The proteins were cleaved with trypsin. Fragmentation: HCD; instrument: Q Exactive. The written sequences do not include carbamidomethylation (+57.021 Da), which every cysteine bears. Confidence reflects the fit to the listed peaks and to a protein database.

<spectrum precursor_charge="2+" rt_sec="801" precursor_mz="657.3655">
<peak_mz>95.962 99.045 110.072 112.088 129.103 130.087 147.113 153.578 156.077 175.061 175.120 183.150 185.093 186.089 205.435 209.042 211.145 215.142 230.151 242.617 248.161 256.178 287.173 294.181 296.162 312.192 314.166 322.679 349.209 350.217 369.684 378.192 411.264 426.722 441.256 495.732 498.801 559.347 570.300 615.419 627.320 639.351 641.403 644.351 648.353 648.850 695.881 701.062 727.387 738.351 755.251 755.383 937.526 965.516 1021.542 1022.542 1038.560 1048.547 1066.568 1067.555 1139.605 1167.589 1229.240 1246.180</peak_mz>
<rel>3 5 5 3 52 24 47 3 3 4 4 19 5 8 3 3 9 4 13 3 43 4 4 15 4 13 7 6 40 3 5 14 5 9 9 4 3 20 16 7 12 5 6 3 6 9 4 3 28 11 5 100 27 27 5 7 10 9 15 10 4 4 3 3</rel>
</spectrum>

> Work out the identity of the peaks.
112.088 imm R-17; 129.103 y1-18; 130.087 y1-17; 147.113 y1; 183.150 int. PL-28; 186.089 int. GQ; 211.145 int. PL; 215.142 int. LT; 230.151 y2-18; 248.161 y2; 256.178 b2; 294.181 int. PLT-18; 312.192 int. PLT; 314.166 b6^2+; 349.209 y3; 369.684 b7-17^2+; 378.192 b7^2+; 426.722 b8^2+; 441.256 b4; 559.347 y5; 570.300 b5; 627.320 b6; 648.353 precursor-18^2+; 648.850 precursor-17^2+; 727.387 a7; 738.351 b7-17; 755.383 b7; 937.526 a9; 965.516 b9; 1048.547 b10-18; 1066.568 b10; 1139.605 y11-18

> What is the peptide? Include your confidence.
- RVGQEGQPLTTK, confident, 99%

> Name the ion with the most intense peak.
The peak at m/z 755.383 belongs to b7, i.e. the first 7 residues (RVGQEGQ), charge 1+.

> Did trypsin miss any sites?
1 altogether: after R1.